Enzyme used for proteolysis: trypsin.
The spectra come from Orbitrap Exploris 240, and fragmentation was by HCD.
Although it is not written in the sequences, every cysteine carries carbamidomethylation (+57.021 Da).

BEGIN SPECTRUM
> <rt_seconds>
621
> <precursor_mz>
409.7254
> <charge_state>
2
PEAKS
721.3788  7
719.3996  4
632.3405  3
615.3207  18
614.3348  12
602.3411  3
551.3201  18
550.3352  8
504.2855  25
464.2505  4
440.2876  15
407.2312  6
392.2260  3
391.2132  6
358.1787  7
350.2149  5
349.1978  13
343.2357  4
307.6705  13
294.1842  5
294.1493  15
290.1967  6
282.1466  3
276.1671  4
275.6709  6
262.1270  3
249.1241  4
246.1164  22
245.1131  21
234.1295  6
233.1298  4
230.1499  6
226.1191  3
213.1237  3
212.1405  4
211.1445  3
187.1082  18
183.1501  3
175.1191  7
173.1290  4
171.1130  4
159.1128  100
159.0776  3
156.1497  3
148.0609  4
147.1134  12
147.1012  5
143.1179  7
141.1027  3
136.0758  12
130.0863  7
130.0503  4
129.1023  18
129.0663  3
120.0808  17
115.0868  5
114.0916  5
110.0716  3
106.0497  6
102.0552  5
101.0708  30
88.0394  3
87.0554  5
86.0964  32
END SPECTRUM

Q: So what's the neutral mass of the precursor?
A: Computed: 817.436 Da. Method: (m/z − 1.00728) × 2.

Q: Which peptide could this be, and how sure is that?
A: SVQPLM(+15.99)K
Confidence: 0.99

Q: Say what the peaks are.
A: 86.0964 is imm. L/I, 101.0708 is imm. Q, 129.1023 is y1-H2O, 130.0863 is y1-NH3, 147.1134 is y1, 159.1128 is a2, 187.1082 is b2, 230.1499 is y2-CH4SO, 294.1493 is y2, 343.2357 is y3-CH4SO, 358.1787 is int(PLM(+15.99)), 407.2312 is y3, 440.2876 is y4-CH4SO, 504.2855 is y4, 615.3207 is y5-NH3, 632.3405 is y5

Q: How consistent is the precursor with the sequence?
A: The mass error is -0.6 ppm, as the calculated m/z is 409.7257.

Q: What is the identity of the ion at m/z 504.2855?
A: m/z 504.2855 corresponds to y4, i.e. the last 4 residues (PLMK), charge 1+.

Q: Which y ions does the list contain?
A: y1, y2, y3, y4 and y5.

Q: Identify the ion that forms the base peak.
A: m/z 159.1128 is due to a2, that is, the first 2 residues (SV), charge 1+, minus CO.